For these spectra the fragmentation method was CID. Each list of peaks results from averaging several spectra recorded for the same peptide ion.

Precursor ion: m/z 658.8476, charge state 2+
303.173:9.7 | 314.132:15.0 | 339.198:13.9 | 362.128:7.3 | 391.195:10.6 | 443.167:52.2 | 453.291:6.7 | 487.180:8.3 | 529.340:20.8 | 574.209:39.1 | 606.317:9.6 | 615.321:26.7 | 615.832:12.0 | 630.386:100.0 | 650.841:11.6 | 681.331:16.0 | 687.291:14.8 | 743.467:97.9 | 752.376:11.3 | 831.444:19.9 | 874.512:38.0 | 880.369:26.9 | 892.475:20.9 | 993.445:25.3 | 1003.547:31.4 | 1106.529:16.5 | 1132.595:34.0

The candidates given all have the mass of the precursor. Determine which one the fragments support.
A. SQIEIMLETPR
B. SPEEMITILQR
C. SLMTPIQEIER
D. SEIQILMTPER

Answer: B (SPEEMITILQR). For the b and y ions, the match counts are 1 for A, 12 for B, 1 for C and 1 for D.

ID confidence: 0.99
Marked peaks: 303.17 [y2] | 314.13 [b3] | 443.17 [b4] | 487.18 [internal-PEEM] | 529.34 [y4] | 574.21 [b5] | 606.32 [y10-H2O²⁺] | 615.32 [y10²⁺] | 615.83 [y10²⁺ 13C] | 630.39 [y5] | 687.29 [b6] | 743.47 [y6] | 874.51 [y7] | 1003.55 [y8] | 1132.60 [y9]